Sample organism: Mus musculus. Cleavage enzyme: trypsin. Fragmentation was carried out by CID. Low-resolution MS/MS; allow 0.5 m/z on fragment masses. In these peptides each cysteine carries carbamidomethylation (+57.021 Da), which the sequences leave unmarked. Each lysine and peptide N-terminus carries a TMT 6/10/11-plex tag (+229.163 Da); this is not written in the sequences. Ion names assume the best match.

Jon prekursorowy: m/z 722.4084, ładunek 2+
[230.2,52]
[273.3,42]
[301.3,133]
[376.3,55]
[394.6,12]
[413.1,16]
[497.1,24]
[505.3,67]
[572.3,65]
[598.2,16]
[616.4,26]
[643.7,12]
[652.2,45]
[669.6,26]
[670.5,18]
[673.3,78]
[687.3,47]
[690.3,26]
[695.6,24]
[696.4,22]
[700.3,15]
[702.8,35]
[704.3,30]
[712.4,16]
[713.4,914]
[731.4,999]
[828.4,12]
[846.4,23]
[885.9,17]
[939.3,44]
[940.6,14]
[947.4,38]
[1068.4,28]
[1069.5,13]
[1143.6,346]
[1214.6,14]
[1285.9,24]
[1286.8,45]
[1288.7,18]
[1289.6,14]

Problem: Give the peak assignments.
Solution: 273.3 [a1] | 301.3 [b1] | 376.3 [y1] | 505.3 [y2] | 572.3 [y8²⁺] | 616.4 [y3-H2O] | 731.4 [y4] | 828.4 [y5-H2O] | 846.4 [y5] | 939.3 [b7] | 947.4 [y6] | 1068.4 [b8] | 1069.5 [b8 13C] | 1143.6 [y8]

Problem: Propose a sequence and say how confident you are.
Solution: APVTDPEEK (confidence 0.99)

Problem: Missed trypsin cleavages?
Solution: No missed cleavages.

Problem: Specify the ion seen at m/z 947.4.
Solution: m/z 947.4 is due to y6, that is, the last 6 residues (TDPEEK), charge 1+.